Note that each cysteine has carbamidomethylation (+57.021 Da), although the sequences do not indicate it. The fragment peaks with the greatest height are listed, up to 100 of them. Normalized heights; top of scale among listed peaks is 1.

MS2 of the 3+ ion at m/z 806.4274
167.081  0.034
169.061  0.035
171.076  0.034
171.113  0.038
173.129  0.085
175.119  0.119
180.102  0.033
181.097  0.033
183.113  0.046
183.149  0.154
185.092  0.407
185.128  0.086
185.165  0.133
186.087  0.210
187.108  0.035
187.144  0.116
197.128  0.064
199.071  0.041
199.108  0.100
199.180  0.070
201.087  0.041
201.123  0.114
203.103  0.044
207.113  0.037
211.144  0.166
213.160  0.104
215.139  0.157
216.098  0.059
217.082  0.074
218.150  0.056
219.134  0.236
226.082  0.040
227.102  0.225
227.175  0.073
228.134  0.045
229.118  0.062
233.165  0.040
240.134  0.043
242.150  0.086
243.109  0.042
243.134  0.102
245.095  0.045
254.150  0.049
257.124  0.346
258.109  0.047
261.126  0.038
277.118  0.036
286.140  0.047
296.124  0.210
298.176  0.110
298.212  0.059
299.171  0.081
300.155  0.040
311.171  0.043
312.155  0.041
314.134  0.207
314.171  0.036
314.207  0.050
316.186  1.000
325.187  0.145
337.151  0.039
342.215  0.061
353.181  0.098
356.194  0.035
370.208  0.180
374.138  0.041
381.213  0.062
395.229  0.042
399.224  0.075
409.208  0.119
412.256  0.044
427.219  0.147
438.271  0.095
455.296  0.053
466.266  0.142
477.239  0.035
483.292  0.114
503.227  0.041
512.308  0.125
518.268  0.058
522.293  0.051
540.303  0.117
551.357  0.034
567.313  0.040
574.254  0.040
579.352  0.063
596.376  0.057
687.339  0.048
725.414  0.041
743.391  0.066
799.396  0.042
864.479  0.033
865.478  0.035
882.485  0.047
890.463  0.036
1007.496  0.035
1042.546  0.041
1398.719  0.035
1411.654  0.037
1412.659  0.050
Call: ANALLLEATYNQLM[+15.9949]PESLLPSI
Posterior probability: 0.90
Alternative assignments: none in contention
PTMs: oxidation on M14
Elemental formula: C108H177N25O35S
Precursor mass error: +1.8 ppm
Share of listed intensity explained: 45%
Backbone bonds with an ion: 8 of 21
From protein: Histidine ammonia-lyase (hutH, B6ERX8)
Position in protein: 489-510
Organism: Aliivibrio salmonicida
Fragment annotation: 219.13 is y(2) +SI; 316.19 is y(3) +P; 186.09 is b(2) +AN; 257.12 is b(3) +A; 370.21 is b(4) +L; 483.29 is b(5) +L; 596.38 is b(6) +L; 725.41 is b(7) +E; 201.12 is y(2)-H2O; 298.18 is y(3)-H2O; 169.06 is b(2)-NH3; 353.18 is b(4)-NH3; 466.27 is b(5)-NH3; 579.35 is b(6)-NH3; 1398.72 is b(13)-NH3; 342.22 is a(4); 455.30 is a(5); 296.12 is PES-H2O internal; 298.21 is ALL internal; 299.17 is NAL internal; 314.13 is PES internal; 314.17 is LEA internal; 314.21 is SLL internal; 356.19 is NQL internal; 374.14 is M[+15.9949]PE internal; 412.26 is NALL internal; 427.22 is PESL internal; 503.23 is NQLM[+15.9949] internal; 540.30 is PESLL internal

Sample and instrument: This one is from Aliivibrio salmonicida LFI1238. Sample conditions: strain: LFI1238; medium: minimal medium with 1% beta-chitin as sole carbon source; time: mid-exponential phase. Peptides were generated by digestion with trypsin. The mass spectrometer used was Q Exactive, with HCD as the fragmentation method.